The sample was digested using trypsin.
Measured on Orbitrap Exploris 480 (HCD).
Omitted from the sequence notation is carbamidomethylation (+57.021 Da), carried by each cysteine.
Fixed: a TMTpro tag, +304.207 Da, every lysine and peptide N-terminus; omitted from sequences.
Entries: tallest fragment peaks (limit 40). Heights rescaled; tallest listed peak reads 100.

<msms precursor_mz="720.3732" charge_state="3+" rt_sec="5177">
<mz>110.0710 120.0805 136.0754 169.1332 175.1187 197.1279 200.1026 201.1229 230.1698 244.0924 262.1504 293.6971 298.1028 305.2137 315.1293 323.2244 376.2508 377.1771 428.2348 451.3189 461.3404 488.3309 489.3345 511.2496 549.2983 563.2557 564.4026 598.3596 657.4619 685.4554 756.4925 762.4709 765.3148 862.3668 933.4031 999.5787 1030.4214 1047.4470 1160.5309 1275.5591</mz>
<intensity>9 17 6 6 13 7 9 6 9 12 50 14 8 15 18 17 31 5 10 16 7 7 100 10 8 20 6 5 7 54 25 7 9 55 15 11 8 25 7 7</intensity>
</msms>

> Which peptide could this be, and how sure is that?
AIPVAQDLNAPSDWDSR, confident, 99%

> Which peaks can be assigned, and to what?
internal-PV-CO: 169.1332
y1: 175.1187
internal-PV: 197.1279
internal-AQ: 200.1026
internal-QD: 244.0924
y2: 262.1504
tag ion: 305.2137
internal-AQD: 315.1293
b1: 376.2508
y3: 377.1771
a2: 461.3404
b2: 489.3345
internal-PVAQD: 511.2496
y4: 563.2557
a4: 657.4619
b4: 685.4554
b5: 756.4925
y6: 765.3148
y7: 862.3668
y8: 933.4031
b7: 999.5787
y9-NH3: 1030.4214
y9: 1047.4470
y10: 1160.5309
y11: 1275.5591

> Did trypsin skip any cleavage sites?
Count: 0.